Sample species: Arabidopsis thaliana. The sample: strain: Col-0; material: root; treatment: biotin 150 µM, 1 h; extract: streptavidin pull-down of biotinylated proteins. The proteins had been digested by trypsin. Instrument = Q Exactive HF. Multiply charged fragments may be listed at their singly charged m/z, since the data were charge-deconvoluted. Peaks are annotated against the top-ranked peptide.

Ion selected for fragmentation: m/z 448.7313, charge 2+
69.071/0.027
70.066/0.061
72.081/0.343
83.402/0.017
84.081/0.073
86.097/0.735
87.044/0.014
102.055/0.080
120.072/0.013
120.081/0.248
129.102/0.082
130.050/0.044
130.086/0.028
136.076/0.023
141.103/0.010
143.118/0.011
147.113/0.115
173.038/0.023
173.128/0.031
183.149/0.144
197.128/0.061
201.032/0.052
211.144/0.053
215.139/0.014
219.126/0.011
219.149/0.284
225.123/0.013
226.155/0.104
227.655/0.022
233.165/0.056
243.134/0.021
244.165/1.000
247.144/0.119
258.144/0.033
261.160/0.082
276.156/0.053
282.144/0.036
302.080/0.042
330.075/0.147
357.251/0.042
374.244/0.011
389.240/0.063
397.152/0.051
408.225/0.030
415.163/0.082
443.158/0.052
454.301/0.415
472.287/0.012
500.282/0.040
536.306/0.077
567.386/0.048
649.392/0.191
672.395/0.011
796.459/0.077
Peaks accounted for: {"70.066": "imm. P", "84.081": "imm. K-NH3", "86.097": "imm. L/I", "102.055": "imm. E", "129.102": "y1-H2O", "130.086": "y1-NH3", "147.113": "y1", "173.038": "a2", "183.149": "internal IP-CO", "201.032": "b2", "211.144": "internal IP", "215.139": "internal EI-CO", "225.123": "internal EI-H2O", "226.155": "y2-H2O", "227.655": "y4++", "243.134": "internal EI", "244.165": "y2", "302.080": "a3", "330.075": "b3", "357.251": "y3", "415.163": "a4", "443.158": "b4", "454.301": "y4", "567.386": "y5"}
Candidate peptides:
- C[+39.9949]GEIPIPK: 75%